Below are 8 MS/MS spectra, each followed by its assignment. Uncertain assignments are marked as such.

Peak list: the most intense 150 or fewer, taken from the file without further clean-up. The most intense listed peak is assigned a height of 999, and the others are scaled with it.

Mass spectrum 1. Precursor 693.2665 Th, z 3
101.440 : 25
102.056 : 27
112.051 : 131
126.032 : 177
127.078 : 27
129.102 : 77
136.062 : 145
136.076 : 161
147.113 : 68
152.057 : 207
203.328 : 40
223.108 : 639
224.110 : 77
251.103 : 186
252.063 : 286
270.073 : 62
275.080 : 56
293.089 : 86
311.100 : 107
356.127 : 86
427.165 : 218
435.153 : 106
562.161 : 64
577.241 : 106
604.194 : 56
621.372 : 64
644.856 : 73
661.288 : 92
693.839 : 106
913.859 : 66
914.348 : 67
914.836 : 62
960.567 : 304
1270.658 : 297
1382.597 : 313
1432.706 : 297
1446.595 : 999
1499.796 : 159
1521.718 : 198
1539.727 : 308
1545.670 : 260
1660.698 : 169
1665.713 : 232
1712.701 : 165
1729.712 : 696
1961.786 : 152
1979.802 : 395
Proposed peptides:
* SYS[Phospho]DVGSDDDHM[Oxidation]HLFEK, 80%
* SYSDVGS[Phospho]DDDHM[Oxidation]HLFEK, 5%
The site of the modification is ambiguous.
Assignments for the leading candidate:
mz,ion
102.06,imm(E)
129.10,y1-H2O
136.08,imm(Y)
147.11,y1
223.11,a2
224.11,a2 isotope
251.10,b2
435.15,b4-H3PO4
914.35,y15 2+
1382.60,y12-CH4SO
1446.60,y12
1545.67,y13
1660.70,y14
1729.71,y15-H3PO4

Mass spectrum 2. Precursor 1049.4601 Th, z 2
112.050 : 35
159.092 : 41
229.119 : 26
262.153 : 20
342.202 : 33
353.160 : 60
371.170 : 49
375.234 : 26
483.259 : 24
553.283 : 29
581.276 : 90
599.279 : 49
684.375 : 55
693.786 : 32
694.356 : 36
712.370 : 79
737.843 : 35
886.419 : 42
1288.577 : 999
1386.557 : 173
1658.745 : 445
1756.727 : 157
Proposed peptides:
* IDLPSWPSDS[Phospho]STNQDISR, 25%
* IDLPSWPS[Phospho]DSSTNQDISR, 25%
* IDLPSWPSDSS[Phospho]TNQDISR, 25%
* IDLPSWPSDSST[Phospho]NQDISR, 15%
The site of the modification is ambiguous.
Assignments for the leading candidate:
mz,ion
159.09,imm(W)
229.12,b2
262.15,y2
342.20,b3
353.16,PSW-H2O internal
371.17,PSW internal
375.23,y3
684.38,a6
693.79,y12 2+
694.36,b6-H2O
712.37,b6
737.84,y13-H3PO4 2+
886.42,y16-H3PO4 2+
1288.58,y12-H3PO4
1386.56,y12
1658.75,y15-H3PO4
1756.73,y15

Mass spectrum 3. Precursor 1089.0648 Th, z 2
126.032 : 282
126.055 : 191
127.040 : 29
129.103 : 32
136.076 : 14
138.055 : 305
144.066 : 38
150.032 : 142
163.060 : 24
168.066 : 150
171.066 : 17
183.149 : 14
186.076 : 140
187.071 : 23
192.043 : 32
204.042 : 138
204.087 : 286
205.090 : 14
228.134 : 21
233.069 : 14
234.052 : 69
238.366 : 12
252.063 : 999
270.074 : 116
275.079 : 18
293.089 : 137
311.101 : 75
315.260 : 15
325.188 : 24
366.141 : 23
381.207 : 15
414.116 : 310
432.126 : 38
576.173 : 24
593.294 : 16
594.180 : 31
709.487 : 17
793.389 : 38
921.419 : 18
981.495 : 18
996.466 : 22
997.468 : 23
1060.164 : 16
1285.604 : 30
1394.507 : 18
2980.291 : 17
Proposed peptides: none found

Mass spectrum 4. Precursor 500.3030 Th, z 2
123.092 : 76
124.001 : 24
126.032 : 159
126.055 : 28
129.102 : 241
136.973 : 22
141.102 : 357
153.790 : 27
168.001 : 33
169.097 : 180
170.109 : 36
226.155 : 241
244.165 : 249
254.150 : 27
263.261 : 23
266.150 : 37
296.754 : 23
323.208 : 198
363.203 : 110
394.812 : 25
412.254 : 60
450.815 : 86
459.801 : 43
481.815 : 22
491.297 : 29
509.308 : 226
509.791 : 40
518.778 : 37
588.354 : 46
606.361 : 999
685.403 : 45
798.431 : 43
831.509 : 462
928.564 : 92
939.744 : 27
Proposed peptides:
* APPKPPPAPK, 99%
Assignments:
mz,ion
129.10,y1-H2O
141.10,a2
169.10,b2
226.16,y2-H2O
244.17,y2
266.15,b3
323.21,PPK internal
363.20,PPPA internal
412.25,y4
491.30,b5
509.31,y5
588.35,b6
606.36,y6
685.40,b7
831.51,y8
928.56,y9

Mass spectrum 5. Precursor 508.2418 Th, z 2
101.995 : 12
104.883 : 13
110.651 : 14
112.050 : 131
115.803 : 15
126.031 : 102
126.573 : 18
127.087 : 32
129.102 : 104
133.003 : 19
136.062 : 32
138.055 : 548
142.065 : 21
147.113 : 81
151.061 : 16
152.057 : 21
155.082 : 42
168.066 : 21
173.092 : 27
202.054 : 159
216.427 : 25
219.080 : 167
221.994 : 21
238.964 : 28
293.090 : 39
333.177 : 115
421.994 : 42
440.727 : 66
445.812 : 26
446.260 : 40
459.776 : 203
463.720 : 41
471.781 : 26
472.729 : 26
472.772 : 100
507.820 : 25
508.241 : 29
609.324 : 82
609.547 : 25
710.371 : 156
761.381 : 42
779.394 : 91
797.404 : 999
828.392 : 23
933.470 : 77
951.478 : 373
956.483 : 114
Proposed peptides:
* AM[Oxidation]STYLGEK, 99%
Assignments:
mz,ion
129.10,y1-H2O
147.11,y1
155.08,b2-CH4SO
219.08,b2
333.18,y3
446.26,y4
463.72,y8-H2O 2+
508.24,precursor 2+
609.32,y5
710.37,y6
779.39,y7-H2O
797.40,y7

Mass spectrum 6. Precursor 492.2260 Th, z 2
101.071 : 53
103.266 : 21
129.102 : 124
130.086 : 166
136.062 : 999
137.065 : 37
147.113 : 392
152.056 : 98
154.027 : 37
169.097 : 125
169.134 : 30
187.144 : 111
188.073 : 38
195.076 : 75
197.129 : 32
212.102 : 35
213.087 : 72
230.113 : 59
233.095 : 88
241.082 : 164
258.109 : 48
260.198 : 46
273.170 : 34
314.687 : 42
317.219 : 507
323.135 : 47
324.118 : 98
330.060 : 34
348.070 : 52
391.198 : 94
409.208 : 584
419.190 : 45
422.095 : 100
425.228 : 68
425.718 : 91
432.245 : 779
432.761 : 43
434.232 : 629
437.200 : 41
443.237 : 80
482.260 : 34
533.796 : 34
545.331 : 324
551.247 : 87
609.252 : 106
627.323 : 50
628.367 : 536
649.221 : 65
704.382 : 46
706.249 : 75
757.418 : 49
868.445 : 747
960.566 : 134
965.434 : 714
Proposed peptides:
* QET[Phospho]LDGLK, 99%
Assignments:
mz,ion
101.07,a1
129.10,y1-H2O
130.09,y1-NH3
147.11,y1
230.11,a2
241.08,b2-NH3
258.11,b2
260.20,y2
273.17,y5 2+
314.69,y6-H3PO4 2+
317.22,y3
419.19,y7-H2O 2+
422.10,b3-NH3
432.25,y4
443.24,precursor-H3PO4 2+
545.33,y5
628.37,y6-H3PO4
649.22,b5-H2O
706.25,b6-H2O
757.42,y7-H3PO4

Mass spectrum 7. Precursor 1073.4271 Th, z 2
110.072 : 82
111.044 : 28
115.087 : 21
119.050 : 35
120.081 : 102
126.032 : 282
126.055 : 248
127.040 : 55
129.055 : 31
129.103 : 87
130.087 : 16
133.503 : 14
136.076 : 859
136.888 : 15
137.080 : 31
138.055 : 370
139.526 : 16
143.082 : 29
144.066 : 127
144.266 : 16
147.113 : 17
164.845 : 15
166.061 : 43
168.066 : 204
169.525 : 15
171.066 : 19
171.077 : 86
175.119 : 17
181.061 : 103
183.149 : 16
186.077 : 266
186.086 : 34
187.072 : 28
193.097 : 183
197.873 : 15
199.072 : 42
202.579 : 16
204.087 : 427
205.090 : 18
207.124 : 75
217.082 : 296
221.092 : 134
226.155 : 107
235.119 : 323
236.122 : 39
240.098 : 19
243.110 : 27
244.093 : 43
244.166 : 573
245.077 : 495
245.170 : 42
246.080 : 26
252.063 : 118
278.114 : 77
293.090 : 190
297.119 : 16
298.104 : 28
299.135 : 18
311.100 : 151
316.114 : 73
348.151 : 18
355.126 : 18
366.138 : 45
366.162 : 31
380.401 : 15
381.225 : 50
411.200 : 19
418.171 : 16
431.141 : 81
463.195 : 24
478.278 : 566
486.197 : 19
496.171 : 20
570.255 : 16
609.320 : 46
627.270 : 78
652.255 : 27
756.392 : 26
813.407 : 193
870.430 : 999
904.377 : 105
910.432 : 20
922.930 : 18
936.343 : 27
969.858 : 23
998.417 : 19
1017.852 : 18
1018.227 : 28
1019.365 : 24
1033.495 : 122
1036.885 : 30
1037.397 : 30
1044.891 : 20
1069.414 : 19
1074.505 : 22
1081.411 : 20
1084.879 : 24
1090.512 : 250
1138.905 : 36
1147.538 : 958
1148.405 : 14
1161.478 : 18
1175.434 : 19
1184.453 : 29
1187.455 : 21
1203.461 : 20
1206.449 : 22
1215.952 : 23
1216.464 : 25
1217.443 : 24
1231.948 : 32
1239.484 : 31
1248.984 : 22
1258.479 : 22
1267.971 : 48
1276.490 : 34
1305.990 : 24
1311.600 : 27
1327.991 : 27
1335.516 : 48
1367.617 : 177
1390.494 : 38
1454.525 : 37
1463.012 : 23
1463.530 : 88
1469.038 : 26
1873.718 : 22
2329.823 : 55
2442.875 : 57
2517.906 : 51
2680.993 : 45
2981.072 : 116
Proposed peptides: not identified

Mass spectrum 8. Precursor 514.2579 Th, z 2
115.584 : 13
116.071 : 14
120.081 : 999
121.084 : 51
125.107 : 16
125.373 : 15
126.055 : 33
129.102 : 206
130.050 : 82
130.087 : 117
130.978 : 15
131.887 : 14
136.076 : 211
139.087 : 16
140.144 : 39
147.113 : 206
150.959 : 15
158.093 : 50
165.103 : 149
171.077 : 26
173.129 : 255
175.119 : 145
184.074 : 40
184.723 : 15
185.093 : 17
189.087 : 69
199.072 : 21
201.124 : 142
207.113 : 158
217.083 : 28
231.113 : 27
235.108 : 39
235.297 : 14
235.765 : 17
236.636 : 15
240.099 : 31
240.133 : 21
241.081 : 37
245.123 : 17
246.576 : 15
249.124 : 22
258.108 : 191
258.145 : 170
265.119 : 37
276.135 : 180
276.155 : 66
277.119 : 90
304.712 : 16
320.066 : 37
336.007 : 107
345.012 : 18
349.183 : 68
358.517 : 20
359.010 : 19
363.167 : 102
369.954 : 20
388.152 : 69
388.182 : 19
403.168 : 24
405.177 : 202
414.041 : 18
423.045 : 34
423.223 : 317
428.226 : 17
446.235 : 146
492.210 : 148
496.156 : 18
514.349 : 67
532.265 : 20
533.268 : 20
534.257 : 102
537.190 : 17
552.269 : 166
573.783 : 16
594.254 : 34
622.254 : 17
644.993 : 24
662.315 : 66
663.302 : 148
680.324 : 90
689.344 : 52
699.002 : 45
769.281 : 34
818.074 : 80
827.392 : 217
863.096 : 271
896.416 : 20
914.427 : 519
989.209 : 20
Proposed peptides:
* ISFQEFEK, 99%
Assignments:
mz,ion
120.08,imm(F)
121.08,imm(F) isotope
129.10,y1-H2O
130.09,y1-NH3
147.11,y1
173.13,a2
201.12,b2
207.11,SF-CO internal
235.11,SF internal
240.10,QE-H2O internal
249.12,EF-CO internal
258.11,QE internal
258.15,y2-H2O
276.14,FQ internal
276.16,y2
277.12,EF internal
363.17,SFQ internal
405.18,FQE internal
423.22,y3
492.21,SFQE internal
534.26,y4-H2O
552.27,y4
662.32,y5-H2O
663.30,y5-NH3
680.32,y5
827.39,y6
896.42,y7-H2O
914.43,y7

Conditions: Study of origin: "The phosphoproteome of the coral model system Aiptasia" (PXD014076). The sample material stems from Exaiptasia diaphana. The proteins were cleaved with trypsin. Multiply charged fragments may be listed at their singly charged m/z, since the data were charge-deconvoluted.